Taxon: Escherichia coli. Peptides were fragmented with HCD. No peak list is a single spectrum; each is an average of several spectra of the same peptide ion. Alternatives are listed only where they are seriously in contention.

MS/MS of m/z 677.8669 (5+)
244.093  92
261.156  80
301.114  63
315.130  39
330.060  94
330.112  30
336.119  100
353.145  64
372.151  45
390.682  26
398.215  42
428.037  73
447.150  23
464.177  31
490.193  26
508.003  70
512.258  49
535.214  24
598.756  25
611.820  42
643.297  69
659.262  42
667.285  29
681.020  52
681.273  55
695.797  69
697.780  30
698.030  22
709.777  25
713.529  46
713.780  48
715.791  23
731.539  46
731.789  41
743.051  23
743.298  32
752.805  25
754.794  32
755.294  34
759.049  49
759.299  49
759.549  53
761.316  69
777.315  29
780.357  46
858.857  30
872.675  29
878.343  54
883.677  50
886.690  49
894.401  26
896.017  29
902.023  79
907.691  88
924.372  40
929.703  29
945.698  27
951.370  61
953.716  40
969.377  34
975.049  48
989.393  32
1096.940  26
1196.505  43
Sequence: YGDQAMAGM[+15.9949]DHSQMMGHMGHGNMNHMNHGGK
P(correct): 0.50
Other contenders: YGDQAM[+15.9949]AGMDHSQMMGHMGHGNMNHMNHGGK (0.45)
Protein: Multicopper oxidase CueO (cueO, P36649)
Ion assignments (first sequence):
b3 336.119
y3 261.156
y14++ 761.316
y6 643.297
y13++ 695.797
internal-GDQ 301.114
y24+++ 883.677
y5 512.258
y7 780.357
internal-GDQA 372.151
y11 1196.505
y4 398.215
internal-DQA 315.130
y18++ 989.393
b4 464.177
y21+++ 777.315
y12++ 667.285
y7++ 390.682
y20++ 1096.940
y8 894.401
y11++ 598.756
y14-NH3++ 752.805
b5 535.214
b4-NH3 447.150